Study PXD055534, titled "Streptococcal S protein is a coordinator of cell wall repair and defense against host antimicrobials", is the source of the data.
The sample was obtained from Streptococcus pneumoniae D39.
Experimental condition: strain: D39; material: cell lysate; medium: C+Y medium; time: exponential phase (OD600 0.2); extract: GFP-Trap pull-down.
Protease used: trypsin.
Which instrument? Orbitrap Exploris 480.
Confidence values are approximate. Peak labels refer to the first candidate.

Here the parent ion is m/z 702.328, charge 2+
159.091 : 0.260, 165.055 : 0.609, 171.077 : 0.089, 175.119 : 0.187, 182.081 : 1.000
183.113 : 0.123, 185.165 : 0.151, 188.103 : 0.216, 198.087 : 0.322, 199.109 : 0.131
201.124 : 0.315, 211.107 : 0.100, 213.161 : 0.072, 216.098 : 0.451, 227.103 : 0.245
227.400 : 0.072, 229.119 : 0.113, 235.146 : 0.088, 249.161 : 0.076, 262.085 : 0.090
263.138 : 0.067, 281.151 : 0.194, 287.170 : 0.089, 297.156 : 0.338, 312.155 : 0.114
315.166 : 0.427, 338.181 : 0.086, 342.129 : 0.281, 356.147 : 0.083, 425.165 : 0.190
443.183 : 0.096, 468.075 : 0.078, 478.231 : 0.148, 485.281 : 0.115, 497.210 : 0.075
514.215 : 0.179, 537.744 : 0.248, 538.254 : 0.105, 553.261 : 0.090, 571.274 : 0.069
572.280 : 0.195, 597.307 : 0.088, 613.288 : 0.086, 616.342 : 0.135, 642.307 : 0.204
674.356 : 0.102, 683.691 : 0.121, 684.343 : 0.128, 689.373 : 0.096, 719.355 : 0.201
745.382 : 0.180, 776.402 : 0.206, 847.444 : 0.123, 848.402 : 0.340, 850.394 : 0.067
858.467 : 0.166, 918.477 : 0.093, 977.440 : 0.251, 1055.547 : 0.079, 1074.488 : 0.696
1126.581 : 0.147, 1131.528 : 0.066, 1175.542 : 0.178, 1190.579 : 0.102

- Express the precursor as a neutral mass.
  Neutral mass = 2 × (m/z − 1.00728) = 1402.641 Da.

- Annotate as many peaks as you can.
  175.119 is y1; 201.124 is a2; 211.107 is b2-H2O; 229.119 is b2; 312.155 is b3-H2O; 338.181 is y2; 356.147 is int. PEE; 537.744 is y8++; 538.254 is b5-H2O; 572.280 is y4; 719.355 is y5; 848.402 is y6; 977.440 is y7; 1074.488 is y8; 1175.542 is y9

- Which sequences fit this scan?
  EVTPEEFAYYR (confident, 99%)

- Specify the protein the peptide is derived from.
  ATP-dependent Clp protease, ATP-binding subunit (clpL, A0A0H2ZMB9), residues 38 to 48.